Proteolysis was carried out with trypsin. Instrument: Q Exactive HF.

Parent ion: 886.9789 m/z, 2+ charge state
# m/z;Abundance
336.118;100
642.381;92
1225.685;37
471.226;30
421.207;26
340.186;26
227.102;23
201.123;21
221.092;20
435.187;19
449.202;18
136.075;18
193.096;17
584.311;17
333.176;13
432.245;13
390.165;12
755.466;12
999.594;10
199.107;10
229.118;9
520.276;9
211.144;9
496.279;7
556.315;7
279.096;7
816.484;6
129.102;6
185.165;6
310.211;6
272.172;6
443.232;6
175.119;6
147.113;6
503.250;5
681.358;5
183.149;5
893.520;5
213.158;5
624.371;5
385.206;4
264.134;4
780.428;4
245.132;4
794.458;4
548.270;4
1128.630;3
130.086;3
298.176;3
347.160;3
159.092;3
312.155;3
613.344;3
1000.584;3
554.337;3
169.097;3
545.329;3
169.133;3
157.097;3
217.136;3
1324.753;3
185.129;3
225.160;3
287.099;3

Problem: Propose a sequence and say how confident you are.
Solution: {"GYDIVPEIMIPLVGEK": "confident"}

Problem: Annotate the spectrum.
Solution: 336.12 b3 | 642.38 y6 | 1225.69 y11 | 471.23 internal PEIM | 421.21 a4 | 340.19 internal PEI | 227.10 internal PE | 201.12 internal DI-CO | 221.09 b2 | 449.20 b4 | 136.08 Y immonium | 193.10 a2 | 584.31 internal PEIMI | 333.18 y3 | 432.25 y4 | 755.47 y7 | 999.59 y9 | 199.11 internal PE-CO | 229.12 internal DI | 520.28 a5 | 211.14 internal IP | 496.28 internal PLVGE | 279.10 internal YD | 129.10 y1-H2O | 185.17 internal IV-CO | 310.21 internal IVP | 147.11 y1 | 681.36 internal PEIMIP | 183.15 internal IP-CO | 213.16 internal IV | 624.37 y6-H2O | 245.13 internal IM | 548.27 b5 | 1128.63 y10 | 130.09 y1-NH3 | 613.34 y11²⁺ | 545.33 y5 | 157.10 internal VG | 217.14 internal IM-CO | 1324.75 y12

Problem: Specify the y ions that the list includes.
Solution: y1, y3, y4, y5, y6, y7, y9, y10, y11 and y12.

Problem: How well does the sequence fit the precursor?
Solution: Against the calculated m/z of 886.9788, the error is +0.1 ppm.

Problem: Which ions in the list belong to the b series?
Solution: b2, b3, b4 and b5.